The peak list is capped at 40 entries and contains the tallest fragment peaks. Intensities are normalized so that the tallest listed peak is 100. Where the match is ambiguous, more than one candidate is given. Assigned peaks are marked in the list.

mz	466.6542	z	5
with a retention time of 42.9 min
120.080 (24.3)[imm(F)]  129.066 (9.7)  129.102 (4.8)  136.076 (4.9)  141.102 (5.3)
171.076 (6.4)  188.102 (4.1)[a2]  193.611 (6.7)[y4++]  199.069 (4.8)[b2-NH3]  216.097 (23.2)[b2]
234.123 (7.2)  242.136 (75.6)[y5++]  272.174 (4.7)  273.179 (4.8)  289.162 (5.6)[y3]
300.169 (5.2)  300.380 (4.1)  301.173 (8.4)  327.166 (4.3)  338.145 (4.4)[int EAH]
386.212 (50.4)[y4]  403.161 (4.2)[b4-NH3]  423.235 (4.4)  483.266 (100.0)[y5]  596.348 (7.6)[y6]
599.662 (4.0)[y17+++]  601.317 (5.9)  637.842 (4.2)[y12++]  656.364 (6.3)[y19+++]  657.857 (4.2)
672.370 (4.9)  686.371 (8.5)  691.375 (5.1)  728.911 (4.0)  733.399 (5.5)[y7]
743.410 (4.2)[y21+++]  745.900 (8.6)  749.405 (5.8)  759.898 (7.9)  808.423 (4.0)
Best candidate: TNFGIGHSIKDLLEAHIPPGGR (0.90)
Modifications: none | Chemical formula: C104H165N31O30 | Monoisotopic mass: 2328.2339 Da | Mass error: +0.3 ppm | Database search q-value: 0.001

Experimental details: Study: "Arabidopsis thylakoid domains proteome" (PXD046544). The material is from Arabidopsis thaliana. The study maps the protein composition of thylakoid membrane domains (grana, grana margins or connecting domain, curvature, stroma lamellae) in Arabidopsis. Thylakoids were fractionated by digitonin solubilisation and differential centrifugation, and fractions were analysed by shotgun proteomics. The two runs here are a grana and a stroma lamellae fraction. Sample conditions: strain: Col-0; genotype: wild type; material: thylakoid stroma lamellae fraction. Proteins were proteolysed with trypsin. Fragmentation was carried out by HCD, with Q Exactive as the instrument.